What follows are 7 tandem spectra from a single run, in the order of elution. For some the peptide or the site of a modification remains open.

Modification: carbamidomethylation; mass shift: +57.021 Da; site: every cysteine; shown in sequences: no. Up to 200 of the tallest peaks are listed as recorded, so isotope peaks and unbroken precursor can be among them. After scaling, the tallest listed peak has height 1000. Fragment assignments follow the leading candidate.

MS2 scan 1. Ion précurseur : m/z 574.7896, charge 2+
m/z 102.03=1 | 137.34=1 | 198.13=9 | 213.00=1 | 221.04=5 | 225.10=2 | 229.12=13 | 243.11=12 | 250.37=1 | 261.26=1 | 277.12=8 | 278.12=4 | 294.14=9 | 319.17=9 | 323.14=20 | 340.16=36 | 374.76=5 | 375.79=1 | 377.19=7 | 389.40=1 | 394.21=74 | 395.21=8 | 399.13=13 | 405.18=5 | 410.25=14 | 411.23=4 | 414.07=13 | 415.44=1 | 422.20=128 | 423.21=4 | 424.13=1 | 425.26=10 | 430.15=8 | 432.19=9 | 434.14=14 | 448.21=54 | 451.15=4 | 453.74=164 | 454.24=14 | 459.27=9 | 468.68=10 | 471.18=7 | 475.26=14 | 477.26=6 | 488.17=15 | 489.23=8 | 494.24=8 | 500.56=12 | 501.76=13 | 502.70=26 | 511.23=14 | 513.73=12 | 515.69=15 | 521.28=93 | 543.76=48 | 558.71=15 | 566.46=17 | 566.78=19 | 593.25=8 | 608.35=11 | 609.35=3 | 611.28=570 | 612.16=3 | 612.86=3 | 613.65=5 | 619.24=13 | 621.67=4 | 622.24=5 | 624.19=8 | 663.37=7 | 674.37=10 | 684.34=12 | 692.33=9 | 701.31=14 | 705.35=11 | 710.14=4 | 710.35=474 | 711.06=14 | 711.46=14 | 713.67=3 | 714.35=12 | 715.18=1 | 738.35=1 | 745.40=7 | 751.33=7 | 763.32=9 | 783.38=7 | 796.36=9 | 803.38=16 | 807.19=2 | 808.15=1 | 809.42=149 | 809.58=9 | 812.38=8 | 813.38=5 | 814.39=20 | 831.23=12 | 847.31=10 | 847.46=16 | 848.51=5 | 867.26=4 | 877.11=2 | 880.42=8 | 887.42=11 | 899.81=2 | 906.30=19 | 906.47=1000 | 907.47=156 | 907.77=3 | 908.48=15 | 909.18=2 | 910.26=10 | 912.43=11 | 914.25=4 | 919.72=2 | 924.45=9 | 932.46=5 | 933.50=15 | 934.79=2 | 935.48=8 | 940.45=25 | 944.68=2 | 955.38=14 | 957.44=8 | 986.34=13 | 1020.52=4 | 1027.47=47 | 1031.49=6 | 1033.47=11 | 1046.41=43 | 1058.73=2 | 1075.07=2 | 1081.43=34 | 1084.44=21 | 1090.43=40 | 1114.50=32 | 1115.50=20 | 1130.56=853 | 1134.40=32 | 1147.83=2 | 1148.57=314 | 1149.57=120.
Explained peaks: 319.17: y3; 448.21: y4; 611.28: y5; 710.35: y6; 809.42: y7; 906.47: y8; 453.74: y8^2; 1020.52: y9; 243.11: b2; 340.16: b3; 887.42: b8; 692.33: y6-H2O; 501.76: y9-H2O^2; 225.10: b2-H2O; 323.14: b3-NH3; 422.20: b4-NH3; 521.28: b5-NH3; 684.34: b6-NH3; 957.44: b9-NH3; 1148.57: prec; 423.21: b4-NH3 iso1; 907.47: y8 iso1; 908.48: y8 iso2; 1149.57: prec iso1
ID: QNPVVYEGSR
Match confidence: firm, 99%
Mods: none
Chemical formula: C49H77N15O17

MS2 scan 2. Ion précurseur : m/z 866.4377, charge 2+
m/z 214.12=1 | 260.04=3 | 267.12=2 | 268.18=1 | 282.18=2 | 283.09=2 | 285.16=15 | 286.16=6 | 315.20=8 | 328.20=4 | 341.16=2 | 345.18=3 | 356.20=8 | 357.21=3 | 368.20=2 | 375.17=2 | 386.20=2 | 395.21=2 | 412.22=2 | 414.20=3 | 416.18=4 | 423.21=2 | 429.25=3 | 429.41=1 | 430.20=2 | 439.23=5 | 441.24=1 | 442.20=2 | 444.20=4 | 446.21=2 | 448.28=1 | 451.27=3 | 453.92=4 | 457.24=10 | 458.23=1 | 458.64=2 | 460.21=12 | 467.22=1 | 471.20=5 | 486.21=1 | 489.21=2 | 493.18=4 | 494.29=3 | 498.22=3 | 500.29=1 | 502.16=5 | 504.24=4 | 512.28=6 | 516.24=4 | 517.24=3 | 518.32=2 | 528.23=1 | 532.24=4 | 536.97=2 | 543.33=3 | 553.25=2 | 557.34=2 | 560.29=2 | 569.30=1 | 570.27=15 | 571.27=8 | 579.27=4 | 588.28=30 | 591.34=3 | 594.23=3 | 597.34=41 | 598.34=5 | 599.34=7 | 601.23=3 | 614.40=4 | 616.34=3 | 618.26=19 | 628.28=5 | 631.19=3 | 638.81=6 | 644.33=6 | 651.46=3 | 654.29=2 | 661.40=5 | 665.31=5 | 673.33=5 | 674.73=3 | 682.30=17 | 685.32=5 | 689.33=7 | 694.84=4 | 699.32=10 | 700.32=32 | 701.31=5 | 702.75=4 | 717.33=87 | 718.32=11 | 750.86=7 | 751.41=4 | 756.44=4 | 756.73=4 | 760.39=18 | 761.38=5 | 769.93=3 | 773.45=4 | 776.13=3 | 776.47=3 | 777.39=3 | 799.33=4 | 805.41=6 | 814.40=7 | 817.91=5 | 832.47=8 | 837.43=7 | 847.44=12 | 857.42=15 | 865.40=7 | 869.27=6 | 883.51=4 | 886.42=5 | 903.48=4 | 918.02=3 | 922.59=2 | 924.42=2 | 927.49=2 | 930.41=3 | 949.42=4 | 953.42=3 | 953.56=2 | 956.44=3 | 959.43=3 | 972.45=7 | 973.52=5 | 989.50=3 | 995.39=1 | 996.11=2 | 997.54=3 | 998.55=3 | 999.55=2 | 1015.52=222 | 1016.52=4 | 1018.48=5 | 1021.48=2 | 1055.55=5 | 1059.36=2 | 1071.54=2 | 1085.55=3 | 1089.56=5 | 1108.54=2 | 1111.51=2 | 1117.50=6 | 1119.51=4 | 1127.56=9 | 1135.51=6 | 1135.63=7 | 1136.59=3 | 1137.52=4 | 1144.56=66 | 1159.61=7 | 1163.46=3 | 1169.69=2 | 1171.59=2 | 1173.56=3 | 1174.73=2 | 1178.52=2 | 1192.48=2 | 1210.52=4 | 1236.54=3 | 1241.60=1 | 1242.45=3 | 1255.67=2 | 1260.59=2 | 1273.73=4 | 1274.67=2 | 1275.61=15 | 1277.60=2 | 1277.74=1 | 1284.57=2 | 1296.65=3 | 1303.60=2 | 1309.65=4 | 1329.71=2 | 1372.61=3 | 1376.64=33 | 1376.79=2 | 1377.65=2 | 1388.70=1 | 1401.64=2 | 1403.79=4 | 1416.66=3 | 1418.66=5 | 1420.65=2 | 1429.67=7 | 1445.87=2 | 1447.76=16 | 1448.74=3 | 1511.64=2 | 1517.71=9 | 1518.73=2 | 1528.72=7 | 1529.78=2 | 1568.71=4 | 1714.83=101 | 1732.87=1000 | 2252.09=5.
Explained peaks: 315.20: y3; 429.25: y4; 500.29: y5; 597.34: y6; 760.39: y7; 847.44: y8; 1015.52: y10; 1144.56: y11; 1275.61: y12; 1376.64: y13; 1518.73: y15; 285.16: b3; 356.20: b4; 457.24: b5; 588.28: b6; 717.33: b7; 972.45: b10; 1135.51: b11; 1303.60: b13; 412.22: y4-NH3; 1127.56: y11-NH3; 1429.67: y14-H2O; 750.86: y15-H2O^2; 439.23: b5-H2O; 570.27: b6-H2O; 699.32: b7-H2O; 1117.50: b11-H2O; 1568.71: b16-NH3; 328.20: a4; 560.29: a6; 689.33: a7; 857.42: prec-H2O^2; 375.17: AATM internal; 446.21: YPAN internal; 286.16: b3 iso1; 357.21: b4 iso1; 571.27: b6-H2O iso1; 598.34: y6 iso1; 718.32: b7 iso1; 1016.52: y10 iso1; 1377.65: y13 iso1
ID: VNAATMEPASYPANPAK
Match confidence: good, 90%
Mods: none
Chemical formula: C75H118N20O25S
Another precursor seems to contribute: DKTDALDAAGNTTAAIGK/2 at m/z 866.95, with 345.18: b3; 644.33: b6; 1388.70: y15; 1416.66: b15

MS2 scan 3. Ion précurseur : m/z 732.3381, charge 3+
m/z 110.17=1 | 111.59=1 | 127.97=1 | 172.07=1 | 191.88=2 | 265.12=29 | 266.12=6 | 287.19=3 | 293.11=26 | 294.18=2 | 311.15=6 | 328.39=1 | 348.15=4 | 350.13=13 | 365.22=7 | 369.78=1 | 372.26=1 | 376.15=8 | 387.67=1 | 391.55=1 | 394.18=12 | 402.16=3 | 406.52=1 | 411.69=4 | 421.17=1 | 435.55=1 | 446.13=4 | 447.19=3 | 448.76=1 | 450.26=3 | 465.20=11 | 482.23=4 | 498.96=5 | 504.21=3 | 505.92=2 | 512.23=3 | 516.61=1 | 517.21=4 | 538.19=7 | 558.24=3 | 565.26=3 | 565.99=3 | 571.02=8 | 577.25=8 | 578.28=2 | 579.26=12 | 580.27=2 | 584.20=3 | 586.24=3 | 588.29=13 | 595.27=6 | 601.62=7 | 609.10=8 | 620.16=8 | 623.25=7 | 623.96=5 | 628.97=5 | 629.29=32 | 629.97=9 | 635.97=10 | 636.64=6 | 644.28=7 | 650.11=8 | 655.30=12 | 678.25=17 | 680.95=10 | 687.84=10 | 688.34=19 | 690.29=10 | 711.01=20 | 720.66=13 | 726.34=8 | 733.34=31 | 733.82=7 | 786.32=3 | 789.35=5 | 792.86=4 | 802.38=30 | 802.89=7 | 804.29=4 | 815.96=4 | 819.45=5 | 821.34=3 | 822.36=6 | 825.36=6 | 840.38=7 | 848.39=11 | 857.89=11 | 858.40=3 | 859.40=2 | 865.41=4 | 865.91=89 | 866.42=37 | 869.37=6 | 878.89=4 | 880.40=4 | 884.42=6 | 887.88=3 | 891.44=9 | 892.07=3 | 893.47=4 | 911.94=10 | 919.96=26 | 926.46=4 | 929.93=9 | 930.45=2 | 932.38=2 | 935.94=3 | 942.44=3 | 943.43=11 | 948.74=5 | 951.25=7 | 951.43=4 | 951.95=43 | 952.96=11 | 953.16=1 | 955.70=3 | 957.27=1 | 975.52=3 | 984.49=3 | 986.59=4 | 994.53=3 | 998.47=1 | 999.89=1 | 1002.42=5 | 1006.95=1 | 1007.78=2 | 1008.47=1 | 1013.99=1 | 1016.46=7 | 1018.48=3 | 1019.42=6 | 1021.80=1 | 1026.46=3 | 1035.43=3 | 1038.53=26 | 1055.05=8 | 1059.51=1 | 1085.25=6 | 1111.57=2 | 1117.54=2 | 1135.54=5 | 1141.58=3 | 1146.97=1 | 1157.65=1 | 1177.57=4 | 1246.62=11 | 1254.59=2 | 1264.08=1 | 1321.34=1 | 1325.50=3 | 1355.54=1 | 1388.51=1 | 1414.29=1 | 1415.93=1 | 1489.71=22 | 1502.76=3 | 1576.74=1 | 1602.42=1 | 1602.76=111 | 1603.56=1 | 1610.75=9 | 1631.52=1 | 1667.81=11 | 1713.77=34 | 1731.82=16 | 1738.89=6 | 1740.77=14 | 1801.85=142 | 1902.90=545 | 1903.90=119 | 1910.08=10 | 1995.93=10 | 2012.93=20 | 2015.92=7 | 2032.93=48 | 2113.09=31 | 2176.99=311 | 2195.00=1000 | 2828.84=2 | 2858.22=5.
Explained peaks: 294.18: y2; 365.22: y3; 891.44: y7; 1038.53: y8; 588.29: y9^2; 1246.62: y10; 687.84: y12^2; 1602.76: y14; 865.91: y15^2; 1801.85: y16; 1902.90: y17; 951.95: y17^2; 1016.46: y18^2; 293.11: b2; 465.20: b4; 821.34: b7; 579.26: b11^2; 951.43: b17^2; 1111.57: y9-CH4SO; 1713.77: y15-NH3; 943.43: y17-NH3^2; 376.15: b3-H2O; 447.19: b4-H2O; 690.29: b6-NH3; 932.38: b9-NH3; 1002.42: b10-H2O; 644.28: b12-NH3^2; 265.12: a2; 711.01: prec-CH4SO^3; 726.34: prec-H2O^3; 2195.00: prec; 266.12: a2 iso1; 866.42: y15^2 iso1; 1903.90: y17 iso1
ID: YETAQNNGAAHFLEHM[Oxidation]AFK
Match confidence: good, 90%
Mods: oxidation on M16
Chemical formula: C97H139N27O30S

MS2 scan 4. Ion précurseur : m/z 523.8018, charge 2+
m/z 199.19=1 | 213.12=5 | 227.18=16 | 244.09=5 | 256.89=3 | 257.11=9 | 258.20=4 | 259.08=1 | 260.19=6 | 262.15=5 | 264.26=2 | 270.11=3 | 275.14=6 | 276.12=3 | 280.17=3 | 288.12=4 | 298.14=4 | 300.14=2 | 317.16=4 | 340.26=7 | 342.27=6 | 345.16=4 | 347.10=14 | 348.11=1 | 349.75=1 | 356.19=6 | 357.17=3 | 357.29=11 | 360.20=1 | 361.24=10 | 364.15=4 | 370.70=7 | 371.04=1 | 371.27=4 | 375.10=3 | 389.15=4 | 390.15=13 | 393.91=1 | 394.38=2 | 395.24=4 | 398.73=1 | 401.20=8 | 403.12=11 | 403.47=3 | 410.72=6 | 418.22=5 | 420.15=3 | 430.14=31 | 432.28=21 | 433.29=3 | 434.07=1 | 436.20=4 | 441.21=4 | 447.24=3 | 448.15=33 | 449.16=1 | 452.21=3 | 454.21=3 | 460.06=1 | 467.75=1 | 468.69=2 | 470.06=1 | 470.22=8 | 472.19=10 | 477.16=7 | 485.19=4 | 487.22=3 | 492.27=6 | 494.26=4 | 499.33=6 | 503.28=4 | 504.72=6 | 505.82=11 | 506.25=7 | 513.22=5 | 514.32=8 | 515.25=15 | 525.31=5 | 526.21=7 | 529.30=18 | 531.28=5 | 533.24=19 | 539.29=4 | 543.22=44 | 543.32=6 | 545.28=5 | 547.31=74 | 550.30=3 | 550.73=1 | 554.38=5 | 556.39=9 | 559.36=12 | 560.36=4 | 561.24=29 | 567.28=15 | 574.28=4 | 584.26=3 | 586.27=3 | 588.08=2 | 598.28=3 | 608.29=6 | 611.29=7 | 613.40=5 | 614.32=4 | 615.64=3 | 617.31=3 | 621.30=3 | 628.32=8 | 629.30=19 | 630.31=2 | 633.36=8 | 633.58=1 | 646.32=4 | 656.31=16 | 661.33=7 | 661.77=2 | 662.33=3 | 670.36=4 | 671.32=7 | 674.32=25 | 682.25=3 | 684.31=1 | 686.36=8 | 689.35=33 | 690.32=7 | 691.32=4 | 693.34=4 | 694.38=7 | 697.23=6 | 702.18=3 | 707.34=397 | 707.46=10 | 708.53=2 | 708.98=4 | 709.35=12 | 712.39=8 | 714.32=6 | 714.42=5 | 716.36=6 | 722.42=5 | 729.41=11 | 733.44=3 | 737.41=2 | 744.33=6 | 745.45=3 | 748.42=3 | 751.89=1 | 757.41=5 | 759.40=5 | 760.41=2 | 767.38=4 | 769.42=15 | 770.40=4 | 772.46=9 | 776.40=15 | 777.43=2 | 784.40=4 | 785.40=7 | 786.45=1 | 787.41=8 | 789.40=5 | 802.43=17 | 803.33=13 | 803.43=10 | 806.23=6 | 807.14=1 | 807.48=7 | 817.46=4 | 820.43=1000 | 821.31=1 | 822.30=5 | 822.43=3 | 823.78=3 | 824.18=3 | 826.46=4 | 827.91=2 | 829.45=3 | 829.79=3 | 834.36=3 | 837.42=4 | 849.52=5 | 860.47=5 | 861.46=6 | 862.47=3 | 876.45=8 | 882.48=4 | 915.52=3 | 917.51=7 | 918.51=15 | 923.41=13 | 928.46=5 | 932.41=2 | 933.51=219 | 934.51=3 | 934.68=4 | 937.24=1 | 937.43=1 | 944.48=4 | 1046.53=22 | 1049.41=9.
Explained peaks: 361.24: y3; 432.28: y4; 547.31: y5; 707.34: y6; 820.43: y7; 410.72: y7^2; 933.51: y8; 227.18: b2; 340.26: b3; 686.36: b6; 787.41: b7; 529.30: y5-H2O; 690.32: y6-NH3; 882.48: b8-H2O; 347.10: CDA internal; 389.15: LCD internal; 401.20: DATL internal; 348.11: CDA internal iso1; 691.32: y6-NH3 iso1; 934.51: y8 iso1
ID: LLLCDATLK
Match confidence: firm, 99%
Mods: only the fixed ones
Chemical formula: C46H83N11O14S

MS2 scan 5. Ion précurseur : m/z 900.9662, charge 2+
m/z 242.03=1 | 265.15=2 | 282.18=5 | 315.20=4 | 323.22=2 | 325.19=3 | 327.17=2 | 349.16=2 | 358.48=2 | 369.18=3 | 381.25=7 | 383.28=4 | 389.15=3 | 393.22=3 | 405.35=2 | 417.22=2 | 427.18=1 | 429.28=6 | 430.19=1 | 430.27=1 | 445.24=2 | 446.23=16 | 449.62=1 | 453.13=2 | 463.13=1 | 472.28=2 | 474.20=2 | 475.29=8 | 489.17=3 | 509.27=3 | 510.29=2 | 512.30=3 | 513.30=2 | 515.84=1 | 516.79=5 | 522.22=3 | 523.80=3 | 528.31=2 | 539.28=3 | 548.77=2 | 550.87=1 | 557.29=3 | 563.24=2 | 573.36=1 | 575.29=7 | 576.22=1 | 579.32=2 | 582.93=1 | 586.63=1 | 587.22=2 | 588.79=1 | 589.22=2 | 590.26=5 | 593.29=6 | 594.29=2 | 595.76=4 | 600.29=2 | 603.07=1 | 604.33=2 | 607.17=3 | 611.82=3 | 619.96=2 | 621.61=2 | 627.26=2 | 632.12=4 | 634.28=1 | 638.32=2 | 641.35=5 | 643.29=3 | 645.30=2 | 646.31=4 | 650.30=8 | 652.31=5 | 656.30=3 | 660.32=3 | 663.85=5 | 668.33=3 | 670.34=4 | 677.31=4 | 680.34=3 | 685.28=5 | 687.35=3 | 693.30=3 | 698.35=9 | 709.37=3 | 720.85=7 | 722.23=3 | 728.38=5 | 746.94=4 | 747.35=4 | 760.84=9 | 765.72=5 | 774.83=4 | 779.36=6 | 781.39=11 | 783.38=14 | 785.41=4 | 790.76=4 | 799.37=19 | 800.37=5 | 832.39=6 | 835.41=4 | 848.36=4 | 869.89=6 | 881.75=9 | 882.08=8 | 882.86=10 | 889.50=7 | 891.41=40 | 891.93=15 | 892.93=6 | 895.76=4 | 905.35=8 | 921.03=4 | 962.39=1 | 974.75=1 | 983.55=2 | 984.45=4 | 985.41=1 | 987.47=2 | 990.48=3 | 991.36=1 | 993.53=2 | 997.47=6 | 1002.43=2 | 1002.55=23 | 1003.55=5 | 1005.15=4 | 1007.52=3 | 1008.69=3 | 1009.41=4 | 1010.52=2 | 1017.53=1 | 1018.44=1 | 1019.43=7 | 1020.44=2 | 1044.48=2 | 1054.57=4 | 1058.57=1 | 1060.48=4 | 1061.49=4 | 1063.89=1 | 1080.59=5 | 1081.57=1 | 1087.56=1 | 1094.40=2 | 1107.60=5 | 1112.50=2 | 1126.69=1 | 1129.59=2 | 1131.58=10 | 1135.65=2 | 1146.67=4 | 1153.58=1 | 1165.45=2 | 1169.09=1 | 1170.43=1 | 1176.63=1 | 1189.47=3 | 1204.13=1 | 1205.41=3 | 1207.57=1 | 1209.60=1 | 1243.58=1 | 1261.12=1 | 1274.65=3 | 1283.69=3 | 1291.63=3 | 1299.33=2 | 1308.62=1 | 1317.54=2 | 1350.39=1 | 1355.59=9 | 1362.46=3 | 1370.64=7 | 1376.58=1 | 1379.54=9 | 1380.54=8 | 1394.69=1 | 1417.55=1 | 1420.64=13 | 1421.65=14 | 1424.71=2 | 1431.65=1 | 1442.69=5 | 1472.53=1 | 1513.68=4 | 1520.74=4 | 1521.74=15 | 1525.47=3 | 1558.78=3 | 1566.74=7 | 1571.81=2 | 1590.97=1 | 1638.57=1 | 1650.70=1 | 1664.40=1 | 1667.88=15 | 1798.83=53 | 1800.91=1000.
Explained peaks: 475.29: y4; 604.33: y5; 1002.55: y9; 1131.58: y10; 1291.63: y11; 646.31: y11^2; 1420.64: y12; 282.18: b3; 381.25: b4; 510.29: b5; 799.37: b7; 557.29: y10-H2O^2; 652.31: b6-H2O; 1308.62: b12-H2O; 1800.91: prec; 800.37: b7 iso1; 1003.55: y9 iso1; 1421.65: y12 iso1
ID: APLVECEPSTIENLTK
Match confidence: tentative, 60%

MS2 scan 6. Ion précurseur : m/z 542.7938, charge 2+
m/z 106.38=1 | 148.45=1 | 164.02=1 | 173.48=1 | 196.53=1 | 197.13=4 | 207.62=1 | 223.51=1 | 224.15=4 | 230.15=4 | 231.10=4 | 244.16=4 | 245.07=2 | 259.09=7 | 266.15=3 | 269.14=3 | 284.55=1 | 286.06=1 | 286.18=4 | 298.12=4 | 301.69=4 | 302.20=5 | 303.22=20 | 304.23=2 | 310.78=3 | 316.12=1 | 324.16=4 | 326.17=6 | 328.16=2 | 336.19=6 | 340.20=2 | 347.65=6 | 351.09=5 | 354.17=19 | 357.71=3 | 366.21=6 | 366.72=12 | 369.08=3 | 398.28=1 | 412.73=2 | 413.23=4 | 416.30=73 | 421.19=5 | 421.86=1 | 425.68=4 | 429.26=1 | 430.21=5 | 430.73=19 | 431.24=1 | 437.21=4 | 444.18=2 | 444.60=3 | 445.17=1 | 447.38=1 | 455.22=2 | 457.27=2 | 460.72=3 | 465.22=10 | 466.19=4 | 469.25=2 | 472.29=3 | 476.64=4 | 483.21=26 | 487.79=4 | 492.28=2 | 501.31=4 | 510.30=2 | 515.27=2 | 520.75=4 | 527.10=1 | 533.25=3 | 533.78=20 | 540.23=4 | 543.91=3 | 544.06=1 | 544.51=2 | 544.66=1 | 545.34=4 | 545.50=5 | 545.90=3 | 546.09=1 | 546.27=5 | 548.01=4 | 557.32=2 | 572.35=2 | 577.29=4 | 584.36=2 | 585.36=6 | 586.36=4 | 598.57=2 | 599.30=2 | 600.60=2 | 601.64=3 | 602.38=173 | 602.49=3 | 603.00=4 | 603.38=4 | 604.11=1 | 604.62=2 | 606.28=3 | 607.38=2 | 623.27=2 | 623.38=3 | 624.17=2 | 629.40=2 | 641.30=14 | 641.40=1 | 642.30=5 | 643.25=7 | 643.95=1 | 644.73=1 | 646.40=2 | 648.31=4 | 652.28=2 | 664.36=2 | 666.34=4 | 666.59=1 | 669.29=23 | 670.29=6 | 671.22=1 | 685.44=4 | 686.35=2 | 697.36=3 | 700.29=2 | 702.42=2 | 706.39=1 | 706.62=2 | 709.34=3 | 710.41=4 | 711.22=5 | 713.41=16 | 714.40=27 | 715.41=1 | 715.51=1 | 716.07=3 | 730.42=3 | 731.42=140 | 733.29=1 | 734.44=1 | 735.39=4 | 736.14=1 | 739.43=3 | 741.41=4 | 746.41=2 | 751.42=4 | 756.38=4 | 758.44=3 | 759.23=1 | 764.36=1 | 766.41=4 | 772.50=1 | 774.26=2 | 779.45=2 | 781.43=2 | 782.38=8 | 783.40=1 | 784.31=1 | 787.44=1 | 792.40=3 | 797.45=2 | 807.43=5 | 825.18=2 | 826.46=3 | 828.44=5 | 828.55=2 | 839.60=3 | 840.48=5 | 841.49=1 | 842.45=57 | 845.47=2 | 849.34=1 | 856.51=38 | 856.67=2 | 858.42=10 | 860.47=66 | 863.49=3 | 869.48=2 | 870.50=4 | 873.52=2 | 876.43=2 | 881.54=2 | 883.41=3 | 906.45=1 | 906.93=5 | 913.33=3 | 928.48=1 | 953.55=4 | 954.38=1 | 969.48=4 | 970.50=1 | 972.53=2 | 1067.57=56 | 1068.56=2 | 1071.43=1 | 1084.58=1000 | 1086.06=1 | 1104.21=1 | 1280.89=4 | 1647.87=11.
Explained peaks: 303.22: y2; 416.30: y3; 602.38: y4; 301.69: y4^2; 731.42: y5; 366.21: y5^2; 860.47: y6; 430.73: y6^2; 354.17: b3; 483.21: b4; 669.29: b5; 782.38: b6; 286.18: y2-NH3; 585.36: y4-NH3; 713.41: y5-H2O; 714.40: y5-NH3; 357.71: y5-NH3^2; 842.45: y6-H2O; 466.19: b4-NH3; 764.36: b6-H2O; 197.13: a2; 641.30: a5; 533.78: prec-H2O^2; 1084.58: prec; 445.17: EEW internal; 431.24: y6^2 iso1; 586.36: y4-NH3 iso1; 603.38: y4 iso1; 642.30: a5 iso1; 670.29: b5 iso1; 715.41: y5-NH3 iso1
ID: [Gln->pyro-Glu]-QLEEWLKR
Match confidence: firm, 99%
Mods: cyclisation to pyroglutamate on the N-terminus
Chemical formula: C50H77N13O14

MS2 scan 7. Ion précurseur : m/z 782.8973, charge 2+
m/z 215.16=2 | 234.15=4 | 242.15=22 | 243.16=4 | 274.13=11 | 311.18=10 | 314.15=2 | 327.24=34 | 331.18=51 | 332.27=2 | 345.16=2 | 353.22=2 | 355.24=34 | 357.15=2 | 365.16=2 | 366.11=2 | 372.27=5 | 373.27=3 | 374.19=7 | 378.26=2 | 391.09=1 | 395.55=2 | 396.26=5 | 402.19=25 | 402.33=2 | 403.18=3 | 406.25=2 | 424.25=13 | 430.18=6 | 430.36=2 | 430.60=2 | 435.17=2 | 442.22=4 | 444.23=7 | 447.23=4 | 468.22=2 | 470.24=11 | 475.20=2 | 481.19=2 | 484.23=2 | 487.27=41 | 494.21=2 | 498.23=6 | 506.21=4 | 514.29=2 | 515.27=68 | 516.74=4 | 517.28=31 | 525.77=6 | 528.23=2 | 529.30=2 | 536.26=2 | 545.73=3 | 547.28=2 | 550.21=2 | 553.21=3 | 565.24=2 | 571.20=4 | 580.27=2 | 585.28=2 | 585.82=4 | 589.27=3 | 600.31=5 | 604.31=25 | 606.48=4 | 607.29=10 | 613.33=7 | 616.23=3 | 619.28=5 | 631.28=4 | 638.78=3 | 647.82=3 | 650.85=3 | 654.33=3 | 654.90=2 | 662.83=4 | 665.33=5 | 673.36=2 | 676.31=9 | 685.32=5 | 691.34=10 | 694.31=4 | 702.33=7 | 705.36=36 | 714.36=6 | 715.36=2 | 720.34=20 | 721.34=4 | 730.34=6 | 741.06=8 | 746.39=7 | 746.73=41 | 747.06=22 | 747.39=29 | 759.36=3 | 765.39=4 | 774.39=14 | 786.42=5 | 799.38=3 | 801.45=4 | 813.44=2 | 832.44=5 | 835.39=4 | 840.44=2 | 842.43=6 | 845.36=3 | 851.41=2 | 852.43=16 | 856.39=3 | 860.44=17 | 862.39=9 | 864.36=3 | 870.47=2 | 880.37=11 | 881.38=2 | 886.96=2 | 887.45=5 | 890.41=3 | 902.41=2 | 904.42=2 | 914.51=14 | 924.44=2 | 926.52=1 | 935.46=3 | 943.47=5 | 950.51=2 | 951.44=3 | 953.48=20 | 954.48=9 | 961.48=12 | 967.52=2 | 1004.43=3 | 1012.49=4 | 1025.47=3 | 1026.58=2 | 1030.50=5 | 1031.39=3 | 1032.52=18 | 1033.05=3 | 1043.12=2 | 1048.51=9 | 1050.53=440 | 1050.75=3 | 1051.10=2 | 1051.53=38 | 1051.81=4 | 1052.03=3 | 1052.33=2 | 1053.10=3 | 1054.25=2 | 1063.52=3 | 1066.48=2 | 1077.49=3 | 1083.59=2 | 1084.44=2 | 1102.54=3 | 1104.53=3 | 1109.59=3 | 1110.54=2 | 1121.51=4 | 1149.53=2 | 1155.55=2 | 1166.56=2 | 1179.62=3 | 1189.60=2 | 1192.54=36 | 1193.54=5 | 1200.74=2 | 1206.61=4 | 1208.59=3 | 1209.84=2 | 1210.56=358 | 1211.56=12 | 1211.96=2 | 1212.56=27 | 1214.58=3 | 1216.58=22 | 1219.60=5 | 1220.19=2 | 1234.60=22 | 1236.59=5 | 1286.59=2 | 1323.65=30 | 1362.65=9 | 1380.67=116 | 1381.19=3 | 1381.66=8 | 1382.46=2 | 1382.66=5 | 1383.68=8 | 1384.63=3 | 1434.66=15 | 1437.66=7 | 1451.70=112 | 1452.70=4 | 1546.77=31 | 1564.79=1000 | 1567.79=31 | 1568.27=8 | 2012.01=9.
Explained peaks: 234.15: y2; 517.28: y4; 604.31: y5; 705.36: y6; 852.43: y7; 953.48: y8; 1050.53: y9; 525.77: y9^2; 1210.56: y10; 1323.65: y11; 1380.67: y12; 1451.70: y13; 242.15: b3; 355.24: b4; 515.27: b5; 860.44: b8; 961.48: b9; 1048.51: b10; 1234.60: b11; 935.46: y8-H2O; 1032.52: y9-H2O; 1362.65: y12-H2O; 842.43: b8-H2O; 943.47: b9-H2O; 1030.50: b10-H2O; 1216.58: b11-H2O; 327.24: a4; 487.27: a5; 832.44: a8; 1206.61: a11; 774.39: prec-NH3^2; 1564.79: prec; 402.19: AGLC internal; 447.23: PTFT internal; 506.21: CPTF internal; 720.34: PTFTSW internal; 243.16: b3 iso1; 721.34: PTFTSW internal iso1; 954.48: y8 iso1; 1051.53: y9 iso1; 1211.56: y10 iso1; 1452.70: y13 iso1
ID: IAGLCPTFTSWPSK
Match confidence: firm, 99%
Mods: only the fixed ones
Chemical formula: C72H109N17O20S

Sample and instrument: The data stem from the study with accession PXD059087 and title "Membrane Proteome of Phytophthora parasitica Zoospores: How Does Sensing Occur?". Organism(s): Phytophthora nicotianae. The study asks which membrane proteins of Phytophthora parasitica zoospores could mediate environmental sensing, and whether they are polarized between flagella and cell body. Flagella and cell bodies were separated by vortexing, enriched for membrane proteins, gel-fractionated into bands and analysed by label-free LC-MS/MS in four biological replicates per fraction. The sample: material: zoospore flagella membrane fraction; time: zoospore stage; medium: V8 liquid medium, then 2% water agar for 7 days, zoospores released in water; extract: membrane-enriched (Mem-PER), SDS-PAGE gel band in-gel tryptic digest. The protease used was trypsin. Spectrometer: timsTOF Pro.